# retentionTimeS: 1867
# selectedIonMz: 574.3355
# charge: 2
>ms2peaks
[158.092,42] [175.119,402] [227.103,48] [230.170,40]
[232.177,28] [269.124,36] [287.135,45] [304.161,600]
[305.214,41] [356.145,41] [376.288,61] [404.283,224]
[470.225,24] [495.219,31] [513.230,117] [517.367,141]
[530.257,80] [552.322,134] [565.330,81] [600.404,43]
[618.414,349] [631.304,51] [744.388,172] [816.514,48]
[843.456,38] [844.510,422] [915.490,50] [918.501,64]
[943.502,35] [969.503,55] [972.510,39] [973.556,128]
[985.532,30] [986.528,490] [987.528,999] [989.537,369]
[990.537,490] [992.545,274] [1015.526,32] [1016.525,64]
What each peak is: 175.119 = y1 +R | 304.161 = y2 +E | 530.257 = y4 +PE | 631.304 = y5 +T | 744.388 = y6 +L | 404.283 = b1 +[+304.2071]-V | 517.367 = b2 +L | 618.414 = b3 +T | 844.510 = b5 +PE | 973.556 = b6 +E | 158.092 = y1-NH3 | 287.135 = y2-NH3 | 513.230 = y4-NH3 | 600.404 = b3-H2O | 376.288 = a1 | 816.514 = a5 | 565.330 = p-H2O++ | 227.103 = internal-PE | 356.145 = internal-PEE | 305.214 = tag ion
Best match: [+304.2071]-VLTPEER (0.98)
Modified residues: a TMTpro tag on the N-terminus
Chemical formula: C44[13C]7H87N11[15N]2O16
Explained intensity: 49%
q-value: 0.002
From protein: EPM2A-interacting protein 1 (Epm2aip1, Q8VEH5)
Neutral mass: 1146.656 Da
Termini: one end was not made by the enzyme
Order not shown by the fragments: P4-E5

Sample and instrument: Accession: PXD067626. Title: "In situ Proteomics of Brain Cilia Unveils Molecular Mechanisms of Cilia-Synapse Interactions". The sample was sourced from Mus musculus. Streptavidin bead enrichment of biotinylated proteins, on-bead trypsin digestion, TMTpro labelling, pooling, high-pH reversed-phase fractionation (6 or 12 fractions); nanoLC on Accucore C18 with FAIMS on Orbitrap Exploris 480 or Ascend, HCD MS2. The sample: extract: streptavidin-enriched biotinylated proteins; fraction: fraction 2. Proteolysis was carried out with trypsin. Fragmentation type: HCD.